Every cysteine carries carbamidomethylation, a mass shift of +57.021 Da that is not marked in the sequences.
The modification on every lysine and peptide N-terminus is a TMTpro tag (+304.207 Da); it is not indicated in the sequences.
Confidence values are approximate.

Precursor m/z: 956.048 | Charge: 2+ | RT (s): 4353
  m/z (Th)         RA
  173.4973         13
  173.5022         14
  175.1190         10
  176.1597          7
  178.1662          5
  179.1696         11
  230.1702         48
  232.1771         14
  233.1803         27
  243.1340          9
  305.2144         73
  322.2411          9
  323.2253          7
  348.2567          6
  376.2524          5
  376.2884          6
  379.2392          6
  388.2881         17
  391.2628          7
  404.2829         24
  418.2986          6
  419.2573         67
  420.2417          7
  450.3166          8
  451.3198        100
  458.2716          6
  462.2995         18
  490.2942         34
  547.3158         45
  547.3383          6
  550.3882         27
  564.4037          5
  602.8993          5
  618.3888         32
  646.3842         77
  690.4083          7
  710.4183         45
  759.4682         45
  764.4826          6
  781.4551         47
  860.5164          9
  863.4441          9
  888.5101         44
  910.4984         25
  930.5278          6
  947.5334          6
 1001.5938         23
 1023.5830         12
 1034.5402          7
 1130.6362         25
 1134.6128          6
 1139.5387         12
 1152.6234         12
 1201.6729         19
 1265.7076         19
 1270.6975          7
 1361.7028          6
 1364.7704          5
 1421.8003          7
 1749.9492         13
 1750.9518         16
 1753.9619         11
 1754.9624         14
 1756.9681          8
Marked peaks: [(451.3198, "y(1)"), (646.3842, "b(4)"), (305.2144, "whole tag"), (419.2573, "b(1)"), (781.4551, "y(4)"), (547.3158, "b(3)"), (710.4183, "y(3)"), (759.4682, "b(5)"), (888.5101, "b(6)"), (490.2942, "b(2)"), (618.3888, "a(4)"), (550.3882, "y(2)"), (1130.6362, "b(8)"), (910.4984, "y(5)"), (1001.5938, "b(7)"), (1265.7076, "y(8)"), (1201.6729, "b(9)"), (462.2995, "a(2)"), (1152.6234, "y(7)"), (1023.5830, "y(6)"), (243.1340, "int IE"), (860.5164, "a(6)"), (391.2628, "a(1)"), (1421.8003, "y(10)"), (1134.6128, "y(7)-18"), (947.5334, "precursor-17^2+"), (1361.7028, "b(10)"), (1364.7704, "y(9)")]
Plausible peptides:
1. NAGVIELEACVK | firm
Calculated mass: 1910.0792 Da; Bonds covered: 11 of 11; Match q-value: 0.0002; Taxon: Rattus norvegicus; Precursor neutral mass: 1910.081 Da; Residues the ladder does not order: none

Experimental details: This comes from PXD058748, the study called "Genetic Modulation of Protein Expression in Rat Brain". Organism(s): Rattus norvegicus. Recorded for this sample: material: whole brain. The digestion used trypsin. Which instrument and fragmentation? Orbitrap Fusion and HCD.